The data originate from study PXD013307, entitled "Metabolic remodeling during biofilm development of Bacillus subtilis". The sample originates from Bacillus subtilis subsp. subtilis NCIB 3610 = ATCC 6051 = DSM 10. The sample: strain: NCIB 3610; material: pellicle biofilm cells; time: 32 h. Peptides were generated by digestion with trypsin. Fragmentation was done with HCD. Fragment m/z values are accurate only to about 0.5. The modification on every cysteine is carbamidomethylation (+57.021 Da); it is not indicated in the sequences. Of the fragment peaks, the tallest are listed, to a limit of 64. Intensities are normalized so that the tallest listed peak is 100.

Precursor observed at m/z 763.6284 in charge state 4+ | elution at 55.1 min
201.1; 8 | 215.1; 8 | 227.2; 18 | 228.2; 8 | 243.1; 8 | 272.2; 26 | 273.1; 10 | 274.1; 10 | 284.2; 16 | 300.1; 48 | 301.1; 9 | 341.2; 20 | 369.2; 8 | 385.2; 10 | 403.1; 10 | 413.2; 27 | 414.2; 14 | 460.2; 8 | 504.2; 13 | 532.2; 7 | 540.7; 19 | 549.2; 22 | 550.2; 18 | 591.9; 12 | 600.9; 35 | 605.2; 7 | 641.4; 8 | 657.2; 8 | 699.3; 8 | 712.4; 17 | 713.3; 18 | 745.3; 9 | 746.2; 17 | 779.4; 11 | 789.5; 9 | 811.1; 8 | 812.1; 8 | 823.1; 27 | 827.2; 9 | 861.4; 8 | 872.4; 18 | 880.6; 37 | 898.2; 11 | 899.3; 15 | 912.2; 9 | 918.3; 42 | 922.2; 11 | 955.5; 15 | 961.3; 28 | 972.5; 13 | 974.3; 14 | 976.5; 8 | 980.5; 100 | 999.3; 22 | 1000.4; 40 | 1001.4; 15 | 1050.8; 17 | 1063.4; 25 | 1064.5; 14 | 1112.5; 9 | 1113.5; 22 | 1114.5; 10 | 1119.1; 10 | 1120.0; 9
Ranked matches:
- LGELCLEHGVTVVSDEIHSDLMLYGHK - 99%
Modifications: only the fixed ones
Theoretical neutral mass: 3050.4841 Da
Precursor mass error: +0.1 ppm
Backbone bonds with an ion: 17 of 26
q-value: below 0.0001
Source protein: Cystathionine beta-lyase PatB (patB, Q08432)
Protein positions: 185-211
Order not fixed by the main ion series: G2-E3, C5-E7, G9-V10, D15-I17, L21-L23, H26-K27
Fragment annotation:
284.2 → y2
300.1 → b3
341.2 → y3
385.2 → a4
413.2 → b4
504.2 → y4
532.2 → y9(2+)
549.2 → y14(3+)
600.9 → y10(2+)
605.2 → b11(2+)
779.4 → y13(2+)
823.1 → y14(2+)
861.4 → y7
872.4 → y15(2+)
880.6 → y23(3+)
918.3 → y24(3+)
922.2 → y16(2+)
972.5 → y17(2+)
976.5 → y8
980.5 → y26(3+)
1050.8 → y19(2+)
1063.4 → y9
1064.5 → y9+i
1119.1 → y20(2+)